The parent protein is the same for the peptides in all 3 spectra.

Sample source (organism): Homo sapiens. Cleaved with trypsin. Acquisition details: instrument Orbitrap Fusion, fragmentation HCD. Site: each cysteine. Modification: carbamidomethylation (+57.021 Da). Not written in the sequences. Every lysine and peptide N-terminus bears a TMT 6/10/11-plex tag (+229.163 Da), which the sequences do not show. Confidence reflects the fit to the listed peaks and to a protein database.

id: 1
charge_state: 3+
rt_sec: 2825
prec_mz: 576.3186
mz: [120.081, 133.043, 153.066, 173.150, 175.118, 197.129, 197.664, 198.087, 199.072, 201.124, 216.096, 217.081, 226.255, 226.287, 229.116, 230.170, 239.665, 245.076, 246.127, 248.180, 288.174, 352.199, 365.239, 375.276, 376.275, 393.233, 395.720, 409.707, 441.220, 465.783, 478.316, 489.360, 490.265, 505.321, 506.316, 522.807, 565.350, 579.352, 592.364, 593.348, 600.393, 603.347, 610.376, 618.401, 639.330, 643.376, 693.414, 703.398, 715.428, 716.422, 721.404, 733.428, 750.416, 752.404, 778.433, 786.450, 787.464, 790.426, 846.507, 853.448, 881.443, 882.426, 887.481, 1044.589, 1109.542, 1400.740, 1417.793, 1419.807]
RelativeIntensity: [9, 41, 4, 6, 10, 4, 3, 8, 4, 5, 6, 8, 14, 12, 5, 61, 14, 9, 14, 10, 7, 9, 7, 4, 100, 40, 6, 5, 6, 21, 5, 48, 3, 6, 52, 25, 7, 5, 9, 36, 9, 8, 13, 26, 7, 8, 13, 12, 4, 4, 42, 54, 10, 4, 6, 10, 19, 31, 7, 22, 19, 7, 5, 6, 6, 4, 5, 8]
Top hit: YISQCIDEIK
Estimated probability: 0.99
Annotation: 376.275 [y1+], 489.360 [y2+], 618.401 [y3+], 733.428 [y4+], 846.507 [y5+], 393.233 [b1+], 506.316 [b2+], 593.348 [b3+], 721.404 [b4+], 881.443 [b5+], 1109.542 [b7+], 600.393 [y3-H2O+], 703.398 [b4-H2O+], 365.239 [a1+], 565.350 [a3+], 693.414 [a4+], 853.448 [a5+], 198.087 [internal-SQ-H2O], 201.124 [internal-IS], 216.096 [internal-SQ], 217.081 [internal-DE-CO], 229.116 [internal-ID], 245.076 [internal-DE], 133.043 [imm. C(cam)], 230.170 [tag ion]

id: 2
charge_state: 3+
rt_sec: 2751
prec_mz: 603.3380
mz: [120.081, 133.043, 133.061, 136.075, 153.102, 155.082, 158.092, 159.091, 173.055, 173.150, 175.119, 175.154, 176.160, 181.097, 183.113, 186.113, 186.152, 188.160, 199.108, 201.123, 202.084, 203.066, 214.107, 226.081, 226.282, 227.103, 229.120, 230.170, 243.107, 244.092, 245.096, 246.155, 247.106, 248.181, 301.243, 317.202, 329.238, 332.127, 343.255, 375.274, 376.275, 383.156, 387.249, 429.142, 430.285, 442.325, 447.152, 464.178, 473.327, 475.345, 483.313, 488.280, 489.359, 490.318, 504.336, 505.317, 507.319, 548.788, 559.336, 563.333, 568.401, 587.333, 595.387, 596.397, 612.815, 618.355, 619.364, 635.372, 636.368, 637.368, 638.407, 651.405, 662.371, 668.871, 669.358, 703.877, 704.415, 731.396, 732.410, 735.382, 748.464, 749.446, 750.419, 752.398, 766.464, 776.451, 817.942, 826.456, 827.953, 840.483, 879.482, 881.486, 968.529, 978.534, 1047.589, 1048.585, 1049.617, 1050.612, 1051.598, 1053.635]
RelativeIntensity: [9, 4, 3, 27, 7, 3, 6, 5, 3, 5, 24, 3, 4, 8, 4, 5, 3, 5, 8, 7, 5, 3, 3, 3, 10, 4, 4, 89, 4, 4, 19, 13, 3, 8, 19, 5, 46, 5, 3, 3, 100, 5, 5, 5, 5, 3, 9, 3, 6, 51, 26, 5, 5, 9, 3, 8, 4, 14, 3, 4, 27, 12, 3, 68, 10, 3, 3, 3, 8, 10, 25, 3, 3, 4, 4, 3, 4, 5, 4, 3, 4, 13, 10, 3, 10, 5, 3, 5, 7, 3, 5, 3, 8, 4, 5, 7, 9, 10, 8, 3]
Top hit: VPGLPM[+15.9949]SDQYVK
Estimated probability: 0.99
Annotation: 376.275 [y1+], 475.345 [y2+], 638.407 [y3+], 766.464 [y4+], 881.486 [y5+], 968.529 [y6+], 329.238 [b1+], 483.313 [b3+], 596.397 [b4+], 840.483 [b6+], 301.243 [a1+], 568.401 [a4+], 155.082 [internal-PG], 203.066 [internal-SD], 244.092 [internal-DQ], 245.096 [internal-PM[+15.9949]], 332.127 [internal-PM[+15.9949]S], 447.152 [internal-PM[+15.9949]SD], 136.075 [imm. Y], 230.170 [tag ion]

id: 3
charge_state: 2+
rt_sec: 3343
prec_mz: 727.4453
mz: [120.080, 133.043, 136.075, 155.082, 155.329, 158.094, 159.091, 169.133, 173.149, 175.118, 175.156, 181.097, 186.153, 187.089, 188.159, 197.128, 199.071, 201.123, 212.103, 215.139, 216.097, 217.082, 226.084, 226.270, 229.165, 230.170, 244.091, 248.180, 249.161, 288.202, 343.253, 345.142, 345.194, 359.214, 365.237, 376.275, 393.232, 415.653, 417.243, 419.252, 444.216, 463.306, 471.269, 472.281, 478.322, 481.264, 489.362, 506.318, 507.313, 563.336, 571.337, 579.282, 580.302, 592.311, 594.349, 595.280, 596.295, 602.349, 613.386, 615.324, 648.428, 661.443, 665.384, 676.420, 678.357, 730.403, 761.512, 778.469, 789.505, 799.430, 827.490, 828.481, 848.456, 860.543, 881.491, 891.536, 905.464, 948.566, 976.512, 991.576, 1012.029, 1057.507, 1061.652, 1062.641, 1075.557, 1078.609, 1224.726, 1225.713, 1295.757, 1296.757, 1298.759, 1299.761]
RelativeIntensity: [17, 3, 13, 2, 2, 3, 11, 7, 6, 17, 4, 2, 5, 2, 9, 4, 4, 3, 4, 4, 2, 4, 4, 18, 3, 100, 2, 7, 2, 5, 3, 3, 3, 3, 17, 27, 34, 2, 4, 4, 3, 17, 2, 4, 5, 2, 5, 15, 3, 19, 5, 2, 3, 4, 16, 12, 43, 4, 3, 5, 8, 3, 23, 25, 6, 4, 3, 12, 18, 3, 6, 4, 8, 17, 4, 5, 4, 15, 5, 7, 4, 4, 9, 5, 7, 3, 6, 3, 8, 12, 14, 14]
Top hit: YLGLLAMSK
Estimated probability: 0.99
Annotation: 376.275 [y1+], 463.306 [y2+], 594.349 [y3+], 665.384 [y4+], 778.469 [y5+], 891.536 [y6+], 948.566 [y7+], 1061.652 [y8+], 393.232 [b1+], 506.318 [b2+], 563.336 [b3+], 676.420 [b4+], 789.505 [b5+], 860.543 [b6+], 991.576 [b7+], 1078.609 [b8+], 365.237 [a1+], 478.322 [a2+], 648.428 [a4+], 761.512 [a5+], 136.075 [imm. Y], 230.170 [tag ion]

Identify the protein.
AP-3 complex subunit delta-1 (AP3D1, O14617).

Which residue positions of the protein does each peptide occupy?
YISQCIDEIK (35-44), YLGLLAMSK (321-329), VPGLPMSDQYVK (715-726).

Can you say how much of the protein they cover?
They account for 31 of the protein's 1153 residues (3%).